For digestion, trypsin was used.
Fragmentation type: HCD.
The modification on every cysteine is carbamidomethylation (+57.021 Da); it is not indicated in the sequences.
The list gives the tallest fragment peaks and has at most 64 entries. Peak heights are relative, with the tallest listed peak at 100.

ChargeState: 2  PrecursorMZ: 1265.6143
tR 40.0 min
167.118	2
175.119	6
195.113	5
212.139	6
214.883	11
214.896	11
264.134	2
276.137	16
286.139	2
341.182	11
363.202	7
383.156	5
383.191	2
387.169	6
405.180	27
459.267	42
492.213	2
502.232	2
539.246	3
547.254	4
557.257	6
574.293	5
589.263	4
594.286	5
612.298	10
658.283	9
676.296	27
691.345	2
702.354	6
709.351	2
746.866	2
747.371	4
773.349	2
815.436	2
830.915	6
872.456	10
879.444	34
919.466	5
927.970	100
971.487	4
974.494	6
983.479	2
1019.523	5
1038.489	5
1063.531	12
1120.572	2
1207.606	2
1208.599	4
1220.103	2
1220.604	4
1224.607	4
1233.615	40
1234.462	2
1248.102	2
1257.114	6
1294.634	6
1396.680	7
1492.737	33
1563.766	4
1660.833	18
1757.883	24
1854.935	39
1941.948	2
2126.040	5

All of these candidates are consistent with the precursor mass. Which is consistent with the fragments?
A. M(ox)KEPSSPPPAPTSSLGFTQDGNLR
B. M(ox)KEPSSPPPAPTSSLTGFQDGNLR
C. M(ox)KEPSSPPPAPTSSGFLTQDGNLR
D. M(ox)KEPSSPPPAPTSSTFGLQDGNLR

D, i.e. M(ox)KEPSSPPPAPTSSTFGLQDGNLR. b and y ion matches: 27 for A, 27 for B, 27 for C and 30 for D.

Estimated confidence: very strong, 99%
Interpreted peaks:
internal PP-CO 167.118
y1 175.119
internal PP 195.113
b2-CH4SO 212.139
b2 276.137
internal PTS 286.139
b3-CH4SO 341.182
internal PPPA 363.202
b3-H2O 387.169
b3 405.180
y4 459.267
b4 502.232
y5 574.293
b5 589.263
b6-CH4SO 612.298
b6-H2O 658.283
b6 676.296
y6 702.354
b7-CH4SO 709.351
y14++ 746.866
b7 773.349
y7 815.436
y16++ 830.915
y8 872.456
y17++ 879.444
y18-NH3++ 919.466
y18++ 927.970
y19++ 971.487
b10-CH4SO 974.494
y9 1019.523
b10 1038.489
y21++ 1063.531
y10 1120.572
y11 1207.606
precursor-CH4SO++ 1233.615
precursor-NH3++ 1257.114
y12 1294.634
y14 1492.737
y15 1563.766
y16 1660.833
y17 1757.883
y18 1854.935
y19 1941.948
y21 2126.040